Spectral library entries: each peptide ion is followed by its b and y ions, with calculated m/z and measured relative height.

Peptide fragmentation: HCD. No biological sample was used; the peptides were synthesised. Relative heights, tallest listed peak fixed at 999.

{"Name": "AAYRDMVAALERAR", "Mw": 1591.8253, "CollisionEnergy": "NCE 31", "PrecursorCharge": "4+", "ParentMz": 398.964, "data": {"143.081": [80, "b2+"], "175.119": [90, "y1+"], "201.632": [60, "y3++"], "246.156": [20, "y2+"], "322.696": [30, "y5++"], "358.214": [110, "y6++"], "393.733": [470, "y7++"], "429.903": [50, "y11+++"], "443.267": [130, "y8++"], "484.258": [999, "y12+++"], "507.937": [919, "y13+++"], "508.787": [70, "y9++"], "531.300": [10, "y4+"], "566.301": [100, "y10++"], "577.273": [60, "b5+"], "644.384": [10, "y5+"], "708.313": [100, "b6+"], "715.421": [10, "y6+"], "807.382": [50, "b7+"]}}

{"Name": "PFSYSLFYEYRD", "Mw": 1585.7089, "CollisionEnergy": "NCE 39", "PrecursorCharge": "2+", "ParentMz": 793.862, "data": {"245.128": [999, "b2+"], "290.146": [190, "y2+"], "332.160": [829, "b3+"], "453.209": [909, "y3+"], "582.256": [260, "b5+"], "745.315": [370, "y5+"], "892.384": [579, "y6+"], "1005.472": [380, "b8+"], "1092.500": [649, "y8+"], "1255.563": [310, "y9+"], "1342.595": [919, "y10+"], "1489.663": [320, "y11+"]}}

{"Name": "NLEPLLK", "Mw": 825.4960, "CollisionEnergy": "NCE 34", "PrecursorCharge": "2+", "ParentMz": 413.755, "data": {"147.113": [330, "y1+"], "228.134": [190, "b2+"], "235.670": [40, "y4++"], "260.197": [460, "y2+"], "357.177": [60, "b3+"], "373.281": [130, "y3+"], "470.334": [999, "y4+"], "599.376": [200, "y5+"], "712.460": [70, "y6+"]}}

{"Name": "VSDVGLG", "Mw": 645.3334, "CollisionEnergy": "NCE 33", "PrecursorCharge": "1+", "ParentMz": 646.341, "data": {"187.108": [260, "b2+"], "189.123": [80, "y2+"], "246.145": [70, "y3+"], "302.135": [999, "b3+"], "345.213": [50, "y4+"], "401.203": [90, "b4+"], "458.225": [150, "b5+"], "571.309": [50, "b6+"]}}

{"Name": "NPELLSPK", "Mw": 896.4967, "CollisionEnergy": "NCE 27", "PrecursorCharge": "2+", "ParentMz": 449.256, "data": {"147.113": [40, "y1+"], "212.103": [100, "b2+"], "244.166": [290, "y2+"], "331.198": [430, "y3+"], "341.146": [70, "b3+"], "392.234": [999, "y7++"], "444.282": [160, "y4+"], "454.230": [30, "b4+"], "557.366": [210, "y5+"], "686.408": [220, "y6+"], "783.461": [90, "y7+"]}}

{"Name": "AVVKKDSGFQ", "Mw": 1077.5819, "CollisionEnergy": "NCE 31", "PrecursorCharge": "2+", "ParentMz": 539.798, "data": {"147.076": [999, "y1+"], "171.113": [749, "b2+"], "454.745": [999, "y8++"], "681.320": [250, "y6+"], "809.415": [500, "y7+"], "908.484": [500, "y8+"], "932.520": [500, "b9+"]}}

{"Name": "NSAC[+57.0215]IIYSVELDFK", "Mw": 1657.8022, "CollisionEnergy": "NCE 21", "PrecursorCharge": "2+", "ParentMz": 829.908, "data": {"202.082": [320, "b2+"], "273.119": [210, "b3+"], "409.208": [140, "y3+"], "433.150": [360, "b4+"], "522.292": [60, "y4+"], "546.234": [380, "b5+"], "651.335": [190, "y5+"], "659.318": [450, "b6+"], "693.852": [70, "y11++"], "729.371": [70, "y12++"], "750.403": [180, "y6+"], "822.381": [130, "b7+"], "837.435": [509, "y7+"], "909.413": [60, "b8+"], "1000.499": [989, "y8+"], "1113.583": [999, "y9+"], "1137.525": [50, "b10+"], "1226.667": [490, "y10+"], "1386.697": [320, "y11+"], "1457.734": [50, "y12+"]}}

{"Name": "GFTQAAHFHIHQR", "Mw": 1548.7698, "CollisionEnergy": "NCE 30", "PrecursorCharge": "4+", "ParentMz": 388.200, "data": {"175.119": [280, "y1+"], "205.097": [193, "b2+"], "220.622": [263, "y3++"], "277.164": [140, "y4++"], "303.178": [350, "y2+"], "325.507": [140, "y7+++"], "345.693": [210, "y5++"], "349.186": [53, "y8+++"], "372.865": [53, "y9+++"], "419.228": [315, "y6++"], "440.236": [999, "y3+"], "449.234": [70, "y11+++"], "487.757": [561, "y7++"], "523.276": [368, "y8++"], "553.320": [648, "y4+"], "558.794": [929, "y9++"], "622.823": [70, "y10++"], "673.347": [53, "y11++"], "690.379": [806, "y5+"], "837.448": [508, "y6+"], "974.507": [35, "y7+"]}}

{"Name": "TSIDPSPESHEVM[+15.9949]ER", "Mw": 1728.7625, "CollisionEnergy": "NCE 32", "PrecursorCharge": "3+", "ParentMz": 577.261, "data": {"175.119": [40, "y1+"], "189.087": [330, "b2+"], "408.687": [40, "y6++"], "417.198": [90, "b4+"], "451.197": [30, "y3+"], "452.203": [130, "y7++"], "516.724": [40, "y8++"], "550.265": [80, "y4+"], "565.251": [999, "y9++"], "608.767": [310, "y10++"], "657.293": [879, "y11++"], "679.308": [100, "y5+"], "714.807": [260, "y12++"], "771.349": [50, "y13++"], "814.865": [40, "y14++"], "816.367": [80, "y6+"], "903.399": [100, "y7+"], "1032.442": [40, "y8+"], "1129.494": [150, "y9+"], "1216.526": [50, "y10+"], "1313.579": [20, "y11+"]}}

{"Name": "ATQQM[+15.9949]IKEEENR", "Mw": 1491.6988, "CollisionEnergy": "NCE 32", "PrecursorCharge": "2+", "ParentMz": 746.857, "data": {"175.119": [189, "y1+"], "289.162": [810, "y2+"], "301.151": [135, "b3+"], "418.204": [297, "y3+"], "429.209": [135, "b4+"], "547.247": [324, "y4+"], "576.245": [270, "b5+"], "596.785": [162, "y9++"], "660.814": [297, "y10++"], "676.290": [783, "y5+"], "689.329": [135, "b6+"], "711.338": [216, "y11++"], "804.385": [999, "y6+"], "917.469": [621, "y7+"], "1064.504": [459, "y8+"], "1192.563": [216, "y9+"]}}

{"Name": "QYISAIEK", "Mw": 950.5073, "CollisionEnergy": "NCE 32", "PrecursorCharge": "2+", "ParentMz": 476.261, "data": {"147.113": [270, "y1+"], "276.155": [320, "y2+"], "292.129": [50, "b2+"], "330.700": [30, "y6++"], "389.239": [160, "y3+"], "405.213": [20, "b3+"], "460.277": [200, "y4+"], "547.309": [999, "y5+"], "660.393": [490, "y6+"], "805.409": [20, "b7+"], "823.456": [70, "y7+"]}}

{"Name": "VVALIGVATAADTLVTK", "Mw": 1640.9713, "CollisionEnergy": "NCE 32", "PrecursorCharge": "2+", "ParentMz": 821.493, "data": {"147.113": [30, "y1+"], "199.144": [330, "b2+"], "248.160": [100, "y2+"], "270.181": [999, "b3+"], "347.229": [80, "y3+"], "383.265": [500, "b4+"], "460.313": [70, "y4+"], "496.349": [70, "b5+"], "553.371": [130, "b6+"], "561.361": [170, "y5+"], "652.439": [40, "b7+"], "676.388": [80, "y6+"], "723.476": [20, "b8+"], "747.425": [140, "y7+"], "818.462": [140, "y8+"], "919.509": [260, "y9+"], "990.547": [440, "y10+"], "1089.615": [120, "y11+"], "1146.636": [709, "y12+"], "1259.721": [240, "y13+"], "1372.805": [30, "y14+"], "1443.842": [40, "y15+"]}}

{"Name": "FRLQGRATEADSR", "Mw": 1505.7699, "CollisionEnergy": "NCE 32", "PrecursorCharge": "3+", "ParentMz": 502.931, "data": {"175.119": [40, "y1+"], "262.151": [666, "y2+"], "304.177": [27, "b2+"], "379.725": [40, "b6++"], "448.215": [40, "y4+"], "481.736": [13, "y9++"], "530.288": [40, "b9++"], "545.319": [13, "b4+"], "545.765": [27, "y10++"], "565.807": [27, "b10++"], "577.258": [27, "y5+"], "602.307": [107, "y11++"], "623.320": [999, "b11++"], "666.836": [27, "b12++"], "678.305": [27, "y6+"], "749.342": [27, "y7+"]}}